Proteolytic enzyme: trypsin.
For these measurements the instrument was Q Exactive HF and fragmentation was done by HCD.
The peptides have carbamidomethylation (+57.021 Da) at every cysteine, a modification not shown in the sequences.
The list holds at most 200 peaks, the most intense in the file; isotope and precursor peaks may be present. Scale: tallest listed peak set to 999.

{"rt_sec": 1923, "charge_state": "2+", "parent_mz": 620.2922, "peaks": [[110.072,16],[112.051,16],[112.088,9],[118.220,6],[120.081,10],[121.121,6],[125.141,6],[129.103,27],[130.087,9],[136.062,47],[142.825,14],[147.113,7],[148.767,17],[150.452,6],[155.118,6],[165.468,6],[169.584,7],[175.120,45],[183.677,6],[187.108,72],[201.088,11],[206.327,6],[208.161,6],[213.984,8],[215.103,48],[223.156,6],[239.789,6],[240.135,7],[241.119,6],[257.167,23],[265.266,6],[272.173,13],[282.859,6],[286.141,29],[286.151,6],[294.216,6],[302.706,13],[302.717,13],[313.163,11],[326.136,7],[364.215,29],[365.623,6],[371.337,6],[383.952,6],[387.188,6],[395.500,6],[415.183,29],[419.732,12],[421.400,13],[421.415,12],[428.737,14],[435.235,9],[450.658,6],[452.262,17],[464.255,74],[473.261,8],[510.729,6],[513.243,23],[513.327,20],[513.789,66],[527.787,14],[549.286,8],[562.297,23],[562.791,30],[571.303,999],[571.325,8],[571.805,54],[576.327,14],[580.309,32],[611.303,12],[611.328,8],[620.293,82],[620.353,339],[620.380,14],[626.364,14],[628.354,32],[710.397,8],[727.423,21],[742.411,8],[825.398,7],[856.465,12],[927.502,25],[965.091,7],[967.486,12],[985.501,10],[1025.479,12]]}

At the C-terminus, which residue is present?
R, arginine.

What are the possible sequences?
DVAEVDT[+79.9663]VRR
Estimated confidence: 99%

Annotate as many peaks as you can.
p-H3PO4++ (571.303), p++ (620.293), y(8)-H3PO4++ (464.255), a(2)+ (187.108), y(9)-H3PO4++ (513.789), p-H3PO4++ isotope (571.805), b(2)+ (215.103), y(1)+ (175.120), y(5)-H3PO4+ (628.354), y(6)-H3PO4++ (364.215), b(4)+ (415.183), b(3)+ (286.141), y(8)-H3PO4+ (927.502), y(8)++ (513.243), y(6)-H3PO4+ (727.423), y(4)-H3PO4+ (513.327), y(7)-H3PO4++ (428.737), b(9)-H3PO4+ (967.486), y(7)-H3PO4+ (856.465), y(8)+ (1025.479), y(4)+ (611.303), int AE (201.088), imm R-NH3 (112.088), y(6)+ (825.398), a(4)+ (387.188)